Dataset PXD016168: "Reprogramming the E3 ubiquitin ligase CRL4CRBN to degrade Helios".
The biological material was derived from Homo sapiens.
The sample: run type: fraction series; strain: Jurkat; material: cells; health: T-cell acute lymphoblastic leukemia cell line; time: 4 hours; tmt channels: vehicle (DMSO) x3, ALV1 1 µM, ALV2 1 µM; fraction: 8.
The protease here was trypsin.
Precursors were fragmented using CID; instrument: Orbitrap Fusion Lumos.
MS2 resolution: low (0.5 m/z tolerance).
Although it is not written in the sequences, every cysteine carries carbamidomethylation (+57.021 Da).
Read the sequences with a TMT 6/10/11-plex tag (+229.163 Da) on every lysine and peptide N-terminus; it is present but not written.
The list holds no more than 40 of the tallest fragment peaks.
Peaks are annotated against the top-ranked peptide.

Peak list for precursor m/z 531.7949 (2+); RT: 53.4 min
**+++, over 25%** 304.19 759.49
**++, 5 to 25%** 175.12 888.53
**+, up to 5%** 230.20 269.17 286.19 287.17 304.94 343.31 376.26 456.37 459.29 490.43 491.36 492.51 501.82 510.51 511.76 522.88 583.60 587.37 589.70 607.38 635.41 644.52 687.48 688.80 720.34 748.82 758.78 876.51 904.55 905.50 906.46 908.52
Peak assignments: 175.12: y1, 304.19: y2, 720.34: y6, 343.31: b1, 456.37: b2, 587.37: b3, 759.49: b5, 888.53: b6, 286.19: y2-H2O, 522.88: prec-H2O(2+)
Plausible peptides:
  LLMGDER [very high]
Elemental formula: C42[13C]4H80N11[15N]O14S
Calculated monoisotopic mass: 1061.5742 Da
Share of listed intensity explained: 81%
Cleavages seen: 5 of 6
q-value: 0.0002
Source protein: Corepressor interacting with RBPJ 1 (CIR1, Q86X95)
Measured neutral mass: 1061.575 Da